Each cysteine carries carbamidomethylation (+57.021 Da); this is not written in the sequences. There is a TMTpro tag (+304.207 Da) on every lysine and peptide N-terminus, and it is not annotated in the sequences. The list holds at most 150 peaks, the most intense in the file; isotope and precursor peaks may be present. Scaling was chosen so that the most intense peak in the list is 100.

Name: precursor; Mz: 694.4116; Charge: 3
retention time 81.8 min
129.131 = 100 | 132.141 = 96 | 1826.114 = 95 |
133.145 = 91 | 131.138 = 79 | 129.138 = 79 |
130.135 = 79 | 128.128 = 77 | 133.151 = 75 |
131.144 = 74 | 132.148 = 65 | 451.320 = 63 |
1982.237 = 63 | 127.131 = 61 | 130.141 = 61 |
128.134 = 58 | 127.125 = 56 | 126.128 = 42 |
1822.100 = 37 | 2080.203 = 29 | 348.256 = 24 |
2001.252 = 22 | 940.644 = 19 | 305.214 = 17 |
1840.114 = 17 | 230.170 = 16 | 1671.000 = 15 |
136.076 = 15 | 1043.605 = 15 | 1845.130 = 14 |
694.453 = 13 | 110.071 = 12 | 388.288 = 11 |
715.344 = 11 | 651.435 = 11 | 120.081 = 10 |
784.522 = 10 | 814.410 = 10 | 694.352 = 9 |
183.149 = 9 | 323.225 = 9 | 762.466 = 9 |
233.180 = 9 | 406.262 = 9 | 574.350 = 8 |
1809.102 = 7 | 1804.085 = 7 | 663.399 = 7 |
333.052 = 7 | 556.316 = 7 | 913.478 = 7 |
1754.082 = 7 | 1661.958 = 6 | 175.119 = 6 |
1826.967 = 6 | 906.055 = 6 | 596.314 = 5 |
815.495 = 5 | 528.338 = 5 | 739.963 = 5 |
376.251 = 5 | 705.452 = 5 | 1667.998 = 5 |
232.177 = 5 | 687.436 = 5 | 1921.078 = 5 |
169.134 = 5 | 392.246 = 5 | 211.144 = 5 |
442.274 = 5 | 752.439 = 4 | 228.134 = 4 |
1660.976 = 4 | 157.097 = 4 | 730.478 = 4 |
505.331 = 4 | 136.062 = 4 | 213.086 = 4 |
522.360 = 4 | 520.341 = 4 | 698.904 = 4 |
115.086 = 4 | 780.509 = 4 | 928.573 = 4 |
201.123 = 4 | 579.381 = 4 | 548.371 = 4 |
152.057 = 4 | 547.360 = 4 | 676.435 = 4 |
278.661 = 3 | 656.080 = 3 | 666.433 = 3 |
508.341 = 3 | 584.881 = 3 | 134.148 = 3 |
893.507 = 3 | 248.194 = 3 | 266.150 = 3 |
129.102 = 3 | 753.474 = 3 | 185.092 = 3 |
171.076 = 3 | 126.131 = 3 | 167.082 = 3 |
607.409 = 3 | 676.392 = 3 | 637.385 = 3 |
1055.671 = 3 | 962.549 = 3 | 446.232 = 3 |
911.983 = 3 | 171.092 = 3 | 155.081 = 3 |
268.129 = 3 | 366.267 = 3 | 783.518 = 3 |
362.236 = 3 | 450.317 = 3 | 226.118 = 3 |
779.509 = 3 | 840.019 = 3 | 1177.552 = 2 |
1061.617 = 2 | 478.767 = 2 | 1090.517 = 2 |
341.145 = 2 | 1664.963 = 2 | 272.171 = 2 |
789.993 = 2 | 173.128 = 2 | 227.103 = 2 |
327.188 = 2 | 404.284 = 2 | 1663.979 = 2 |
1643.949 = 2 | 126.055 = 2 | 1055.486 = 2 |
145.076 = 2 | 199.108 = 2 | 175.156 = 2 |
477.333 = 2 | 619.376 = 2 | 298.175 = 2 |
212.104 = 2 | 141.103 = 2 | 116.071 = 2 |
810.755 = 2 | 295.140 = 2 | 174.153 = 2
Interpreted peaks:
y1 +K 451.320
y3 +GK 940.644
y4 +D 1055.671
y4^2 528.338
y5^2 +I 584.881
y7^2 +LQ 705.452
b1 +T 406.262
b2 +V 505.331
b5 +S[+79.9663]LQ 913.478
y8-H3PO4^2 739.963
b3-H3PO4 574.350
b4-H3PO4 687.436
b5-H3PO4 815.495
b6-H3PO4 928.573
b7-H3PO4 1043.605
a2 477.333
tag ion 305.214
reporter ion 126.128
reporter ion 126.131
reporter ion 127.125
reporter ion 127.131
reporter ion 128.128
reporter ion 128.134
reporter ion 129.131
reporter ion 129.138
reporter ion 130.135
reporter ion 130.141
reporter ion 131.138
reporter ion 131.144
reporter ion 132.141
reporter ion 132.148
reporter ion 133.145
reporter ion 133.151
reporter ion 134.148
Proposed peptide: TVS[+79.9663]LQIDGKK
Match probability: 0.99
Modifications: phosphorylation on S3
Theoretical neutral mass: 2080.2115 Da
Precursor mass error: +0.7 ppm
Share of listed intensity explained: 61%
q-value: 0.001
Species: Rattus norvegicus
Observed mass: 2080.213 Da

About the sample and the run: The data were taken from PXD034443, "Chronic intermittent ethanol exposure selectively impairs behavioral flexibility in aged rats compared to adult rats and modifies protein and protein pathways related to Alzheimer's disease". Sample organism: Rattus norvegicus. The enzyme used for digestion was trypsin. What were the spectra measured on? Q Exactive HF.